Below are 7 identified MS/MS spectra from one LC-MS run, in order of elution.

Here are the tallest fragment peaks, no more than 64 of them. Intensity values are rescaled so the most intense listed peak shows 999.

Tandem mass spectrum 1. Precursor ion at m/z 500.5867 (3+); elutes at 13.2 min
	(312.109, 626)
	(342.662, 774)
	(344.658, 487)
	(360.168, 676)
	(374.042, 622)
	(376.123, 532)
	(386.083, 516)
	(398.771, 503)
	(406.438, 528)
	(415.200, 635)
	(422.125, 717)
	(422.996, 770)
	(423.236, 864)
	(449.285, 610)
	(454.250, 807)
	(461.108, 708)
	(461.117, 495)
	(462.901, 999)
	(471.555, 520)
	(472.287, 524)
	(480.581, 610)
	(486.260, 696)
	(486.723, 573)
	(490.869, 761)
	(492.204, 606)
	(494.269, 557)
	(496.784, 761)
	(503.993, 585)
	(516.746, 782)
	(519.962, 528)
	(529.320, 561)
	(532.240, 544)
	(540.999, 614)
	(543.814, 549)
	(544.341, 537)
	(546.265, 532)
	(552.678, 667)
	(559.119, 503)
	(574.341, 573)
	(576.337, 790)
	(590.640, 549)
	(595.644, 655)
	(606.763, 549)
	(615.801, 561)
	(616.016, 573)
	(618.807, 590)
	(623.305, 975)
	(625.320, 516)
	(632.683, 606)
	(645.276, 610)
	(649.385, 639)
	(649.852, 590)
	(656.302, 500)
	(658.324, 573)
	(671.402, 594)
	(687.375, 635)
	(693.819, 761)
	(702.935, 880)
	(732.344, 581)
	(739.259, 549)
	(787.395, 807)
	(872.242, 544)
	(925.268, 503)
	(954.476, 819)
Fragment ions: 623.305 b12^2+; 423.236 y4; 954.476 y9; 693.819 y13^2+; 415.200 b8^2+; 658.324 y12^2+; 546.265 y10^2+; 625.320 b6-18
Peptide matches:
- LASHHPADFTPAVH | 0.90
Chemical formula: C68H98N20O19

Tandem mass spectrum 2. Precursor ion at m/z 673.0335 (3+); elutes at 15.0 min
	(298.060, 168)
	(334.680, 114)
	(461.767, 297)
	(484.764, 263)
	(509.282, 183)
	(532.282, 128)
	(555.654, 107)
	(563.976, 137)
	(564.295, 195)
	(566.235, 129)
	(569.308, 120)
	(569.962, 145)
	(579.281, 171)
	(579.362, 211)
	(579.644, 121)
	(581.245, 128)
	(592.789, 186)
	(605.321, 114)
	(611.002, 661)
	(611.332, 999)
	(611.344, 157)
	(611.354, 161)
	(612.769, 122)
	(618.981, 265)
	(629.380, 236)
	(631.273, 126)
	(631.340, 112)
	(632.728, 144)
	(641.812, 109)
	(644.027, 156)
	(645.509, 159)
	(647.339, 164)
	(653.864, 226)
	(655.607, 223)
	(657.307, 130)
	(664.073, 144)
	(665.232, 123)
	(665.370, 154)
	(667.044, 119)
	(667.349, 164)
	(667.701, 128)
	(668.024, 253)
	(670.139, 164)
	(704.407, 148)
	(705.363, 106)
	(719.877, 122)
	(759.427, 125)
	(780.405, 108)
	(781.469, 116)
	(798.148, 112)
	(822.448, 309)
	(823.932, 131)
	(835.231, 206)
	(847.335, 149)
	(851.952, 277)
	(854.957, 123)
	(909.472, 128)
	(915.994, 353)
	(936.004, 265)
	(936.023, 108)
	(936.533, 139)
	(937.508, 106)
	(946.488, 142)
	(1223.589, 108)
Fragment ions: 611.332 y16^3+ 13C; 611.002 y16^3+; 915.994 y16^2+; 822.448 y6; 851.952 y15^2+; 936.004 b17^2+; 484.764 b10^2+; 653.864 y11^2+; 579.362 y4; 509.282 b5; 667.349 p-17^3+; 644.027 y17^3+; 719.877 b14^2+; 667.044 p-18^3+
Peptide matches:
- SVKGHTTGLSLNNERLYK | 0.90
Chemical formula: C87H145N27O28

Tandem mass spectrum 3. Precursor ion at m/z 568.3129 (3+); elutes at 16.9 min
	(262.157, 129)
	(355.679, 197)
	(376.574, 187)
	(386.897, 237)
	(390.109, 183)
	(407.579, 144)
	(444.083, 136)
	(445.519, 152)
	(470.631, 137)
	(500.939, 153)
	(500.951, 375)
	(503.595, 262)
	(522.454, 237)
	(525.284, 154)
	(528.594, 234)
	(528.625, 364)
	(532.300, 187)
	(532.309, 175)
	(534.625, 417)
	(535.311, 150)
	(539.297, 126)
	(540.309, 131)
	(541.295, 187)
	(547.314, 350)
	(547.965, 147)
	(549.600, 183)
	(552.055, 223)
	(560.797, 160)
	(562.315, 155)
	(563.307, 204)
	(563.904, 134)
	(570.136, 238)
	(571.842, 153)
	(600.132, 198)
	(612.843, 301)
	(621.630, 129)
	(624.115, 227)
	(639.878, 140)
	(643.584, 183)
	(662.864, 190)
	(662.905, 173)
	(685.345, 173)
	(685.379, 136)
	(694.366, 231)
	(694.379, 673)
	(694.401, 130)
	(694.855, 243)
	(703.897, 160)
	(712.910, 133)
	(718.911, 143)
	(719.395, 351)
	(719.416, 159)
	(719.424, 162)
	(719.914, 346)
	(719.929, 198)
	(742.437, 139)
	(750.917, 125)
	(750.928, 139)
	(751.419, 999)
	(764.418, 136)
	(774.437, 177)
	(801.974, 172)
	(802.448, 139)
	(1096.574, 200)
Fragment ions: 694.379 y10^2+; 612.843 y9^2+; 1096.574 y8; 703.897 b11-18^2+; 562.315 p-18^3+; 802.448 y6-18; 685.379 y10-18^2+; 712.910 b11^2+; 750.917 y11^2+
Peptide matches:
- TTIYKEFEKRKM[Oxidation]L | 0.90
Chemical formula: C77H127N19O22S

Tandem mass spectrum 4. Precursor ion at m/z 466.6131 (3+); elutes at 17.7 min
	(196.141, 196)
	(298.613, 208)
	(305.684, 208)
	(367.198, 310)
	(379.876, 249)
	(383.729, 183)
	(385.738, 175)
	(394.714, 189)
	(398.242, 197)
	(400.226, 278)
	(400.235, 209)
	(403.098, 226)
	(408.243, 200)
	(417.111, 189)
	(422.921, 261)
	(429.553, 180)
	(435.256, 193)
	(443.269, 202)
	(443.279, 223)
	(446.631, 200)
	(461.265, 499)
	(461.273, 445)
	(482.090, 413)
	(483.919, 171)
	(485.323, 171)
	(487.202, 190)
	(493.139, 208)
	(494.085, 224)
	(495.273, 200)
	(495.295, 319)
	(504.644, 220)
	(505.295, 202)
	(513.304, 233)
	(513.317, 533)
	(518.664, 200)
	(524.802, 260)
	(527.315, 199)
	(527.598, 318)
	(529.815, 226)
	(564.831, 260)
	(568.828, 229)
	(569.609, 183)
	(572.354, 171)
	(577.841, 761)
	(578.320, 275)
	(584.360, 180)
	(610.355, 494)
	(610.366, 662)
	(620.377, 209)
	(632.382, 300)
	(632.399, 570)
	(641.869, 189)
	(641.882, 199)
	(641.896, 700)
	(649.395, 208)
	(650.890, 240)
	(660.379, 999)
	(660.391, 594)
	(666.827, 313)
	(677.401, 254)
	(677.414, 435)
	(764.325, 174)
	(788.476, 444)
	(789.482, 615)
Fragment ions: 660.379 b6; 577.841 b11^2+; 513.317 b5; 610.355 y6; 788.476 b7; 495.295 b5-18; 367.198 internal PPAT; 400.226 b4; 513.304 y5; 568.828 b11-18^2+; 305.684 y6^2+; 443.269 b8^2+; 527.315 b10^2+; 641.882 b12^2+; 398.242 y4-18; 385.738 b7-18^2+
Peptide matches:
- RSVGLFKPPATKP | 0.99
Chemical formula: C65H108N18O16

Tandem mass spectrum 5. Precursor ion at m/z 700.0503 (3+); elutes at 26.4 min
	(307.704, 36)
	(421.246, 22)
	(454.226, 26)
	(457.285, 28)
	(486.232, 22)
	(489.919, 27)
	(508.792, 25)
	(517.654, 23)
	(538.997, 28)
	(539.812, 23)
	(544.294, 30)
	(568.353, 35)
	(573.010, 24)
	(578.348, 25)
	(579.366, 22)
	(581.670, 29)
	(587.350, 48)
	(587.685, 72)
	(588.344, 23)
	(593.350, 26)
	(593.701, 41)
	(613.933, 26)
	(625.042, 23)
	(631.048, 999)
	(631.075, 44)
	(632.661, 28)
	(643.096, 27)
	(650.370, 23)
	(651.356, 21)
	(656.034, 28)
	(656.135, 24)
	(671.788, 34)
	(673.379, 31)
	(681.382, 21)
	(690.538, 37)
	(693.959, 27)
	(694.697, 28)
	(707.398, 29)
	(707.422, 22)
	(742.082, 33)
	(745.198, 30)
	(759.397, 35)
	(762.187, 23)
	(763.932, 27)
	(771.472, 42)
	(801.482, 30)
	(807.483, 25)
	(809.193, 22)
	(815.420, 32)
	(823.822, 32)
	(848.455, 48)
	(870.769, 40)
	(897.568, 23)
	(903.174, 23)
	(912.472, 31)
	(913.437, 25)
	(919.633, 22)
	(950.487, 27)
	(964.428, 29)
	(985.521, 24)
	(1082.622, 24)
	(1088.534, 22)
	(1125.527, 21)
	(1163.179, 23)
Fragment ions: 912.472 b9; 544.294 y10^2+; 707.398 y14^2+; 763.932 y15^2+; 985.521 y19^2+
Peptide matches:
- KANEELAGVVAEVQKNGRVS | 0.90
Chemical formula: C88H152N28O31

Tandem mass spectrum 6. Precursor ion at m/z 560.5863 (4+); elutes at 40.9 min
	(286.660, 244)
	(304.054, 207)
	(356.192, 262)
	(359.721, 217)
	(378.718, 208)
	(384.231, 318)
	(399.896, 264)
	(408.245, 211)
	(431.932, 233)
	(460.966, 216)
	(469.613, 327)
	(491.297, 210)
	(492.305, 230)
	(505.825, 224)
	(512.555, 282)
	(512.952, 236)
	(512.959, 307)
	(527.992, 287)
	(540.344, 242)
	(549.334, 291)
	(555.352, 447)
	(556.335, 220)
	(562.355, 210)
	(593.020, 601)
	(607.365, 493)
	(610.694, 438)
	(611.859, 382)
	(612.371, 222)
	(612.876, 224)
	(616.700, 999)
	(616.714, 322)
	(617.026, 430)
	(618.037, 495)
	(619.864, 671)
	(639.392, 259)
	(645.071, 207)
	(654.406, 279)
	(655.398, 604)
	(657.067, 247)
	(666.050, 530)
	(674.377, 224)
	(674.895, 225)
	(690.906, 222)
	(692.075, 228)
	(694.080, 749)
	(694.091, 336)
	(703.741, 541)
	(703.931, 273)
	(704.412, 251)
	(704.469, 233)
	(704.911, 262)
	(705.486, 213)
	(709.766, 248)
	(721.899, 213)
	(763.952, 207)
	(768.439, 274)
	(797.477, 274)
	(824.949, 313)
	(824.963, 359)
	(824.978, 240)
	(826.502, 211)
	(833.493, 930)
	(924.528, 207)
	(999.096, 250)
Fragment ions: 616.700 b18^3+; 619.864 b12^2+; 593.020 b17^3+; 469.613 b14^3+; 384.231 b4; 768.439 b15^2+; 824.978 b16^2+; 704.469 y6; 492.305 y9-18^2+; 556.335 p-17^4+; 491.297 y13^3+; 562.355 b11^2+
Peptide matches:
- [Acetyl]-AAAKVALTKRADPAELKAIFL | 0.90
Chemical formula: C103H175N27O28

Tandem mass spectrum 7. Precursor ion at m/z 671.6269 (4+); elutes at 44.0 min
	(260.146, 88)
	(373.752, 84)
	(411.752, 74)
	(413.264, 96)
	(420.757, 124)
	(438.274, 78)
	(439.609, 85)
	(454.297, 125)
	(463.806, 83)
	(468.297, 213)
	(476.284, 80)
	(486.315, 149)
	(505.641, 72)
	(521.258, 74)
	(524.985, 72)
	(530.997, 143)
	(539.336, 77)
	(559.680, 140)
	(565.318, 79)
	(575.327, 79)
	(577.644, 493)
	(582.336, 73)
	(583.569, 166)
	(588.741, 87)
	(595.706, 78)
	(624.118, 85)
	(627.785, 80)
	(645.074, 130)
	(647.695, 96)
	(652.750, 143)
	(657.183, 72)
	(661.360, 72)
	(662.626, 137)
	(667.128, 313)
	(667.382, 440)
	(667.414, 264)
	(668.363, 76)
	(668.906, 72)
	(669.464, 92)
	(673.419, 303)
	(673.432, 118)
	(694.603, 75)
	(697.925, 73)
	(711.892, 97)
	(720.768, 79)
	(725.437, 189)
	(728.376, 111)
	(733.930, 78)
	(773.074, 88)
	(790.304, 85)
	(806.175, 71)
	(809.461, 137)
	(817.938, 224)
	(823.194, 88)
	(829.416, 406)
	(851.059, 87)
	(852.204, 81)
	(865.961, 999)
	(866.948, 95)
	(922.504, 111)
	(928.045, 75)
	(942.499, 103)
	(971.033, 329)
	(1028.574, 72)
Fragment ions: 865.961 y14^2+; 577.644 y14^3+; 667.382 p-17^4+; 829.416 y6; 971.033 y16^2+; 667.128 p-18^4+; 468.297 b8-18^2+; 725.437 b6-18; 486.315 internal IMKL; 809.461 y20^3+; 420.757 b7^2+; 728.376 y5; 922.504 y15^2+; 942.499 y7; 647.695 y16^3+; 260.146 internal MK; 565.318 y4; 928.045 b16^2+; 411.752 b7-18^2+
Peptide matches:
- EKIMKLPLPESLKAYLTYFRDK | 0.90
Chemical formula: C126H203N29O33S

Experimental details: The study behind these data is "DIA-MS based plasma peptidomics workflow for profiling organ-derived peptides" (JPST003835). The sample was taken from Mus musculus. Experimental condition: material: liver; extract: endogenous peptide extract. Proteolytic digestion was not part of the sample preparation. Instrument = timsTOF HT.